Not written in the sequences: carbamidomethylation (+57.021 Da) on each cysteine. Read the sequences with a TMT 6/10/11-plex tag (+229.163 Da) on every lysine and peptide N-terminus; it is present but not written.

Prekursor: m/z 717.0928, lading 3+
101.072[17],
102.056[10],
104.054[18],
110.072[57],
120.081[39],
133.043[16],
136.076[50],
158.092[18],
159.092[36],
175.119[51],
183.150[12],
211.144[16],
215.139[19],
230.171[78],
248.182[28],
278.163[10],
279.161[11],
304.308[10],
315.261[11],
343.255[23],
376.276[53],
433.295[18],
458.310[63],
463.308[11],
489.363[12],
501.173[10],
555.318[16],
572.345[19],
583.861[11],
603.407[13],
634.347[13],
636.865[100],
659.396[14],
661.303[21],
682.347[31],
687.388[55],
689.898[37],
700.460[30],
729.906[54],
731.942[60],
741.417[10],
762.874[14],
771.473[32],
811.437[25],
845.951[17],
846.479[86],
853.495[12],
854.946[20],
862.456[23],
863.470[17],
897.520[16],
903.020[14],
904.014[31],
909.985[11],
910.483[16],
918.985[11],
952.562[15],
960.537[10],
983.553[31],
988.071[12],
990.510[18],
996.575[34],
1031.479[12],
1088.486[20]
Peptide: LTGGEPLIRPDVVDIVAR, high
Modified residues: only the fixed ones | Molecular formula: C93[13C]4H166N25[15N]O28 | Monoisotopic mass: 2148.2469 Da | Precursor mass error: +4.5 ppm | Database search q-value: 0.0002 | Source protein: Molybdenum cofactor biosynthesis protein 1 (Mocs1, A6JIC9) | Location: 124-141 | Protein's organism: Rattus norvegicus | Measured neutral mass: 2148.257 Da
Ions assigned:
mz,ion
102.056,E immonium
158.092,y1-NH3
175.119,y1
230.171,intact tag
278.163,y5-H2O²⁺
315.261,a1
343.255,b1
458.310,y4
555.318,y5-H2O
583.861,b9²⁺
659.396,a5
687.388,b5
689.898,b11²⁺
731.942,y13²⁺
771.473,y7
846.479,b14²⁺
853.495,y16²⁺
897.520,b7
903.020,b15²⁺
904.014,y17²⁺
952.562,b16²⁺
983.553,y9
988.071,b17²⁺

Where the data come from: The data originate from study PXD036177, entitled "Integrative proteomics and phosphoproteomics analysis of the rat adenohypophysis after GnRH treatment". Sample species: Rattus norvegicus. The sample: material: adenohypophysis; multiplexed conditions: negative control and GnRH (gonadorelin) treated. The peptides result from digestion with trypsin. The peptide ions were fragmented by HCD; the mass spectrometer was Q Exactive HF.